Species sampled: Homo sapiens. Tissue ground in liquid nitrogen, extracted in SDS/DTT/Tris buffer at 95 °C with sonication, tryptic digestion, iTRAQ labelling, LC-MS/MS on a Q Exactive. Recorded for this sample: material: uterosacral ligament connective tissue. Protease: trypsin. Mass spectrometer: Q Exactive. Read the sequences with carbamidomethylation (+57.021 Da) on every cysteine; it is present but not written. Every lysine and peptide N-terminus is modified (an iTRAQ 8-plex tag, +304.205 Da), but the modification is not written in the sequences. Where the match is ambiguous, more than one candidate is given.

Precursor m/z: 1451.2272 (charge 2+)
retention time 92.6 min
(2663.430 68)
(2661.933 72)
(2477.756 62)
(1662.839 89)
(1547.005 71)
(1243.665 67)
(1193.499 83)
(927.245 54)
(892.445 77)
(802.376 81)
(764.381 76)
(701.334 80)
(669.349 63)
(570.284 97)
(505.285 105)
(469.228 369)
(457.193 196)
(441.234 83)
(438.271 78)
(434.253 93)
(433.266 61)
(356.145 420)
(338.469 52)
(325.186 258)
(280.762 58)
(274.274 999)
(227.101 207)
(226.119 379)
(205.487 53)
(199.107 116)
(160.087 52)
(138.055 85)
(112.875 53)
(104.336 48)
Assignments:
y6	701.334
y7 +T	802.376
b1 +E	434.253
b2 +A	505.285
b4 +MQ	764.381
b5 +Q	892.445
b12	1662.839
Candidate: EAMQQADDWLGIPQVITPEEIVD (very likely, 85%)
Modified residues: only the fixed ones | Chemical formula: C121[13C]7H201N30[15N]O43S | Monoisotopic mass: 2900.4420 Da | Matched intensity: 13% | Backbone bonds with an ion: 7 of 22 | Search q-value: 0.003 | Measured neutral mass: 2900.440 Da | Peptide ends: one end was not made by the enzyme | Residues whose order the peaks leave open: M3-Q4, A6-I12, P13-I16, P18-D23